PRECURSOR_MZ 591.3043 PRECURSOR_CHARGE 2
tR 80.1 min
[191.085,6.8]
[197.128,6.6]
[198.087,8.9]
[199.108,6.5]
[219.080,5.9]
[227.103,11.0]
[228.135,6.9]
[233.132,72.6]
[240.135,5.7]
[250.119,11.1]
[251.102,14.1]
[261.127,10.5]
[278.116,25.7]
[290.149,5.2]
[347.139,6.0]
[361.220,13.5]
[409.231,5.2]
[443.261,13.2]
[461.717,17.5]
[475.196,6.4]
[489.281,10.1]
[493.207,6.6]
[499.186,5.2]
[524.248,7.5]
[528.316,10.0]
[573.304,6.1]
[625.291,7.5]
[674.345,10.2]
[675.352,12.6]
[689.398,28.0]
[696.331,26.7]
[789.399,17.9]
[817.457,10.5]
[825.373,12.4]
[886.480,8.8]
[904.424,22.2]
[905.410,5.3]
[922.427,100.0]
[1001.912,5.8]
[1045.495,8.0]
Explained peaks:
m/z 278.116: y2 +MQ
m/z 493.207: y4 +QS
m/z 443.261: b5
m/z 689.398: b7 +FV
m/z 817.457: b8 +Q
m/z 409.231: b8^2
m/z 347.139: y3-H2O
m/z 475.196: y4-H2O
m/z 573.304: b6-NH3
m/z 886.480: b9-H2O
m/z 290.149: int(AAF)
Leading candidate: KATAAFVQSMQ - good, 90%
Formula: C51H84N14O16S; Theoretical neutral mass: 1180.5910 Da; Mass error: +2.5 ppm; Explained intensity: 21%; Bond coverage: 4 of 10; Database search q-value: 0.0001; Taxon: Chlorobaculum tepidum; Order not shown by the fragments: K1-A5, F6-V7, M10-Q11
Probable second peptide in the scan: M[+15.9949]LPEATFSDR, 2+, precursor 591.78. Ions: b2 261.127, y4 524.248, y5 625.291, y6 696.331, y7 825.373, y8 922.427

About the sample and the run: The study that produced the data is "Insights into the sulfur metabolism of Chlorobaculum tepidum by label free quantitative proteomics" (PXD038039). This sample is of Chlorobaculum tepidum TLS origin. Recorded for this sample: material: whole cell lysate; time: 20 hours post incubation. The sample was digested using trypsin. The peptide ions were fragmented by HCD.